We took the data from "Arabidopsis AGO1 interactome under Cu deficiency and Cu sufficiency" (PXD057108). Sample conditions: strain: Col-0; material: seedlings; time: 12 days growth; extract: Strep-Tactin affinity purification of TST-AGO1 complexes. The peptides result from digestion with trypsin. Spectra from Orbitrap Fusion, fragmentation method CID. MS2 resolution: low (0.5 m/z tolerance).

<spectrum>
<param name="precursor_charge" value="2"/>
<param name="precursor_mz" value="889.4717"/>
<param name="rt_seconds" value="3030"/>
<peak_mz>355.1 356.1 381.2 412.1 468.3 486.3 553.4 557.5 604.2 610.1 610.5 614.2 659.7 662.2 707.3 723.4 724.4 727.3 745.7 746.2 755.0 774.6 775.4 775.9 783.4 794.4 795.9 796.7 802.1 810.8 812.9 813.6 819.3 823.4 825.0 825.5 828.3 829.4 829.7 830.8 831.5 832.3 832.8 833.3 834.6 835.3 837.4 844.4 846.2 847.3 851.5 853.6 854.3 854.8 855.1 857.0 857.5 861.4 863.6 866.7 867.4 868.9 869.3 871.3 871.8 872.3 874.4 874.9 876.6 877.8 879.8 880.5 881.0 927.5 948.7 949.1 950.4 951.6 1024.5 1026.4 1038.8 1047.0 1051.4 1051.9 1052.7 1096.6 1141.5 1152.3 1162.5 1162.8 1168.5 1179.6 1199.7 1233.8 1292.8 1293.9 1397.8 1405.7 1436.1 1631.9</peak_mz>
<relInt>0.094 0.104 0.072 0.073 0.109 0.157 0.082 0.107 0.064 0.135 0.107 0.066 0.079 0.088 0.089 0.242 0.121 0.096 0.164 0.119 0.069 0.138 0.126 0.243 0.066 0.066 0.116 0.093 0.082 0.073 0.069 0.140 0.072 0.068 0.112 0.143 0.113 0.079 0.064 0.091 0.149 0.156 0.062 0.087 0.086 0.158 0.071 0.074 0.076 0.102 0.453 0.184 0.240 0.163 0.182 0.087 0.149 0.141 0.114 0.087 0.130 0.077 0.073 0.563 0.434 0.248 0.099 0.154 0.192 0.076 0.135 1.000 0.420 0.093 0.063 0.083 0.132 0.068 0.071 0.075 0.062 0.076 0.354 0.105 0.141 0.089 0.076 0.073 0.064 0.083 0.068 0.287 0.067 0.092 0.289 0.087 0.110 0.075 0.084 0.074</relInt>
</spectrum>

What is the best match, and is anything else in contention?
  EKDILQTVQLNDYAK (almost certain, 99%)

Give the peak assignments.
355.1 b3-H2O | 356.1 b3-NH3 | 381.2 y3 | 468.3 b4-H2O | 486.3 b4 | 723.4 y6 | 724.4 y6 M+1 | 727.3 b6 | 825.0 y14++ | 828.3 b7 | 851.5 y7 | 880.5 precursor-H2O++ | 927.5 b8 | 950.4 y8 | 951.6 y8 M+1 | 1051.4 y9 | 1179.6 y10 | 1292.8 y11 | 1293.9 y11 M+1 | 1397.8 b12 | 1405.7 y12

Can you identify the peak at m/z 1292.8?
The annotation at m/z 1292.8 is y11, which stands for the last 11 residues (LQTVQLNDYAK), charge 1+.

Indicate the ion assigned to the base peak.
For m/z 880.5, the assignment is precursor-H2O++: the whole peptide after loss of water.